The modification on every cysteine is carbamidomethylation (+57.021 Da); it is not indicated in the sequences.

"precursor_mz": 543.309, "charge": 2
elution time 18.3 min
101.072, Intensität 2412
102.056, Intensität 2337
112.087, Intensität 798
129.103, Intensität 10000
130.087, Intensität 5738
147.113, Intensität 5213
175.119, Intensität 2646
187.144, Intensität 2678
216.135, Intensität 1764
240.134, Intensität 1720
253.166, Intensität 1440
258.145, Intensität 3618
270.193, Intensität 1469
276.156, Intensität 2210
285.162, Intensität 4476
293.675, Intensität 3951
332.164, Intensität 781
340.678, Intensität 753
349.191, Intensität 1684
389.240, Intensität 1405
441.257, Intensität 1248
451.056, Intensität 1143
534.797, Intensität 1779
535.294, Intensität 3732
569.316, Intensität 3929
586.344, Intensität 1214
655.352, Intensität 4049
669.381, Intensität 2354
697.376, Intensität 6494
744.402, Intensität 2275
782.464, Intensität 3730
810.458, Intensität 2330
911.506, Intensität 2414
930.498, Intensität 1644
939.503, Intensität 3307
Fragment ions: {"y1-H2O": 129.103, "b6": 697.376, "y1-NH3": 130.087, "y1": 147.113, "b5^2": 285.162, "b5": 569.316, "a7": 782.464, "y2-H2O": 258.145, "b8": 939.503, "a8": 911.506, "imm(Q)": 101.072, "a6": 669.381, "imm(E)": 102.056, "b7": 810.458, "y2": 276.156, "precursor-NH3^2": 534.797, "b6^2": 349.191, "b2": 270.193, "b2-NH3": 253.166, "y3": 389.240, "b4": 441.257, "imm(R-NH3)": 112.087, "b6-NH3^2": 340.678}
Proposed sequence: IRGNQQLEK [0.99]
Modified residues: none | Bonds covered: 6 of 8 | Taxon: Equus caballus | Neutral mass: 1084.603 Da

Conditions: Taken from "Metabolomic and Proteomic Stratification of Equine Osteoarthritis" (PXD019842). The material is from Equus caballus. Synovial fluid from horses with varying osteoarthritis severity was analysed by label-free proteomics, both native and after ProteoMiner depletion. The study aims to find protein markers that stratify osteoarthritis severity. Experimental condition: material: synovial fluid; extract: ProteoMiner depleted. Proteolytic enzyme: trypsin. Spectrometer: Q Exactive.